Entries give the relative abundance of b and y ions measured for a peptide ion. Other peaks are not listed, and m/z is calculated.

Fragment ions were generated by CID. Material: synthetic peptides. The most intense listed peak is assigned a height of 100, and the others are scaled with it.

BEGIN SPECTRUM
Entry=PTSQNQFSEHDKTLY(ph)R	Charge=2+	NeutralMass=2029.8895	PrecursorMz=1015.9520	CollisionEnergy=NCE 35
MZ                norm. int. (%)    ion
528.241           1.00              b5
531.233           2.00              y3
614.772           1.00              y9++
632.280           3.00              y4
656.300           1.00              b6
700.315           2.00              b12++
760.375           10.00             y5
803.368           2.00              b7
875.402           4.00              y6
890.400           2.00              b8
916.902           6.00              y14++
967.426           100.00            y15++
1141.504          1.00              y8
1156.502          3.00              b10
1228.536          3.00              y9
1271.529          11.00             b11
1375.604          2.00              y10
1399.624          3.00              b12
1613.755          1.00              b14
1856.785          1.00              b15
END SPECTRUM

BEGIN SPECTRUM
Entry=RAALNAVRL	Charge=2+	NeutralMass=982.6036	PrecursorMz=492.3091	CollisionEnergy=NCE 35
MZ                norm. int. (%)    ion
228.146           10.35             b2
288.203           6.90              y2
299.183           17.24             b3
387.271           6.90              y3
412.267           44.82             b4
426.762           100.00            b8++
458.309           10.35             y4
526.310           31.03             b5
572.352           17.24             y5
597.347           75.88             b6
685.436           10.35             y6
696.415           93.12             b7
756.473           34.47             y7
827.510           51.71             y8
END SPECTRUM

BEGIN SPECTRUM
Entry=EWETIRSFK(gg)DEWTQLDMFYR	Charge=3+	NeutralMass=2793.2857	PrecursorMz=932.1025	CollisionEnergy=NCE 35
MZ                norm. int. (%)    ion
308.649           3.00              y4++
316.129           6.00              b2
338.182           9.00              y2
366.163           1.00              y5++
408.206           2.00              b6++
422.705           18.99             y6++
445.172           3.00              b3
451.722           2.00              b7++
485.251           17.00             y3
486.734           7.00              y7++
525.256           3.00              b8++
537.258           5.00              y8++
546.219           4.00              b4
616.291           40.99             y4
630.298           7.00              y9++
646.325           9.00              b9++
659.304           3.00              b5
694.819           14.00             y10++
703.839           13.00             b10++
731.318           73.00             y5
752.332           13.00             y11++
768.360           18.99             b11++
815.405           24.00             b6
844.402           56.98             y6
861.400           31.01             b12++
873.401           21.00             y12++
902.437           20.00             b7
911.923           18.99             b13++
946.935           4.00              y13++
972.461           54.98             y7
975.953           13.00             b14++
990.451           12.00             y14++
1032.495          46.00             b15++
1049.505          23.00             b8
1068.502          23.00             y15++
1073.508          100.00            y8
1090.008          23.00             b16++
1125.044          6.00              y16++
1155.528          14.00             b17++
1175.568          21.00             y17++
1229.063          6.00              b18++
1240.089          13.00             y18++
1259.588          29.00             y9
1291.643          7.00              b9
1310.594          15.00             b19++
1333.129          4.00              y19++
1388.630          15.00             y10
1406.670          12.00             b10
1503.657          14.00             y11
1535.713          6.00              b11
1721.792          2.00              b12
1822.839          1.00              b13
END SPECTRUM

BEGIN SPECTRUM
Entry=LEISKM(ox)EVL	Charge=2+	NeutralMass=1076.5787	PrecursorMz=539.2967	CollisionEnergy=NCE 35
MZ                norm. int. (%)    ion
231.170           2.00              y2
243.134           27.00             b2
356.218           6.00              b3
360.213           1.00              y3
418.233           13.00             y7++
424.215           5.00              b7++
443.250           3.00              b4
473.749           100.00            b8++
482.755           6.00              y8++
507.248           5.00              y4
635.343           4.00              y5
718.380           6.00              b6
722.375           20.00             y6
835.459           37.99             y7
847.423           9.00              b7
946.491           18.99             b8
END SPECTRUM

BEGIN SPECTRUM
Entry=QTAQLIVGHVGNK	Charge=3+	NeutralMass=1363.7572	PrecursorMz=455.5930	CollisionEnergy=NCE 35
MZ                norm. int. (%)    ion
306.167           45.00             y6++
355.701           100.00            y7++
412.243           79.98             y8++
417.246           5.00              y4
429.209           5.00              b4
468.785           60.01             y9++
524.301           20.00             b10++
532.814           15.00             y10++
554.305           30.00             y5
568.333           25.00             y11++
611.326           35.01             y6
618.857           10.00             y12++
655.377           10.00             b6
710.394           15.00             y7
END SPECTRUM

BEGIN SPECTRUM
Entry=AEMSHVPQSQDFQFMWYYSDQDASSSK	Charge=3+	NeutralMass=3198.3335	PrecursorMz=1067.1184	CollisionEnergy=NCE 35
MZ                norm. int. (%)    ion
321.177           1.00              y3
408.209           12.00             y4
462.699           2.00              y9++
479.246           7.00              y5
544.231           2.00              y10++
556.218           7.00              b5
594.273           6.00              y6
605.761           4.00              b11++
625.762           3.00              y11++
655.287           18.01             b6
679.296           3.00              b12++
718.802           7.00              y12++
722.332           12.00             y7
743.325           11.00             b13++
784.322           5.00              y13++
816.859           15.00             b14++
837.358           32.01             y8
857.856           7.00              y14++
880.398           5.00              b8
882.379           39.99             b15++
921.886           6.00              y15++
924.391           68.02             y9
967.430           23.00             b9
975.419           85.99             b16++
995.420           9.00              y16++
1052.933          6.00              y17++
1056.951          37.99             b17++
1087.454          100.00            y10
1095.489          5.00              b10
1116.963          6.00              y18++
1138.482          40.99             b18++
1160.479          3.00              y19++
1181.998          25.00             b19++
1210.516          5.00              b11
1239.512          11.00             b20++
1250.517          75.98             y11
1273.034          33.01             y21++
1322.568          6.00              y22++
1357.584          10.00             b12
1361.055          17.00             b22++
1391.098          1.00              y23++
1396.573          34.01             b23++
1434.614          3.00              y24++
1436.596          56.98             y12
1440.089          30.00             b24++
1483.605          5.00              b25++
1485.643          9.00              b13
1527.121          9.00              b26++
1564.656          1.00              y26++
1567.637          12.00             y13
1632.711          2.00              b14
1714.705          9.00              y14
1763.752          4.00              b15
1842.764          3.00              y15
1949.831          2.00              b16
END SPECTRUM

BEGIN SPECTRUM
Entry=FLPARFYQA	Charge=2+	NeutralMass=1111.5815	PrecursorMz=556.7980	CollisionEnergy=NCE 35
MZ                norm. int. (%)    ion
218.114           1.00              y2
261.160           15.00             b2
426.722           100.00            y7++
512.274           29.00             b8++
528.245           1.00              y4
585.351           2.00              b5
684.346           1.00              y5
732.419           2.00              b6
755.383           1.00              y6
852.436           54.00             y7
895.482           5.00              b7
END SPECTRUM

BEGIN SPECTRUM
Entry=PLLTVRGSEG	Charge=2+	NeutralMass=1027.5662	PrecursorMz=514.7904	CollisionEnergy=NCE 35
MZ                norm. int. (%)    ion
211.144           33.01             b2
302.656           1.00              y6++
324.228           15.00             b3
340.726           2.00              b6++
349.135           2.00              y4
369.237           7.00              b7++
409.722           3.00              y8++
412.753           7.00              b8++
425.276           8.00              b4
466.264           1.00              y9++
477.274           41.99             b9++
505.237           34.01             y5
604.305           18.01             y6
680.445           6.00              b6
705.353           58.01             y7
737.467           2.00              b7
818.437           100.00            y8
824.499           5.00              b8
931.521           13.00             y9
END SPECTRUM